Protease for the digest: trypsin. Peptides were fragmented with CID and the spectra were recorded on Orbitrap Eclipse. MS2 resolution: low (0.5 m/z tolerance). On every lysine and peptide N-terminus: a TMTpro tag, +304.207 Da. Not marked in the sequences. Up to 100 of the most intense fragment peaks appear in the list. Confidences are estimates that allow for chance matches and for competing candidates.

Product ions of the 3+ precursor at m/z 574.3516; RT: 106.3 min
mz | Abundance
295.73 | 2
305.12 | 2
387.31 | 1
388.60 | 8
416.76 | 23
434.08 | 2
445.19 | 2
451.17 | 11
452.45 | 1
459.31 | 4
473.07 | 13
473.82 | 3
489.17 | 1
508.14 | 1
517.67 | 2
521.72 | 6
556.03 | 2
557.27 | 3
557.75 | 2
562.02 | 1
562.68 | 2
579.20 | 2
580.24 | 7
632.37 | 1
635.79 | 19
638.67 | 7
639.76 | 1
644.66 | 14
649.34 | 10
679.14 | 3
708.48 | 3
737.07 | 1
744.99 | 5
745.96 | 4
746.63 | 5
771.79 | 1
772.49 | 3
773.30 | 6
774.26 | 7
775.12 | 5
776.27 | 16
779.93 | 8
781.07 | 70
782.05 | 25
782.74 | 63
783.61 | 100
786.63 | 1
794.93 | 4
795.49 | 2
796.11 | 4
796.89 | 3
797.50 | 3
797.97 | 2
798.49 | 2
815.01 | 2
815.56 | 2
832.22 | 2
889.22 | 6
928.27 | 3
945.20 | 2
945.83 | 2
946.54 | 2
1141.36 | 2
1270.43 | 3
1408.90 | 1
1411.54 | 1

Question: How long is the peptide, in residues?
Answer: Peptide length = 9 residues.

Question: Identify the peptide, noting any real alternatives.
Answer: ERLELPVEK
Assignment confidence: almost certain, 99%

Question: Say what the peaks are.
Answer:
| m/z | ion |
|---|---|
| 451.17 | y1 |
| 580.24 | y2 |
| 679.14 | y3 |
| 776.27 | y4 |
| 388.60 | y4++ |
| 889.22 | y5 |
| 644.66 | y8++ |
| 295.73 | b2++ |
| 832.22 | b4 |
| 416.76 | b4++ |
| 473.07 | b5++ |
| 521.72 | b6++ |
| 635.79 | b8++ |
| 557.27 | y7-H2O++ |

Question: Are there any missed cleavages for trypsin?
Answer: Missed cleavage count: 1; located after R2.

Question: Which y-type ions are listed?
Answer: y1, y2, y3, y4, y5 and y8.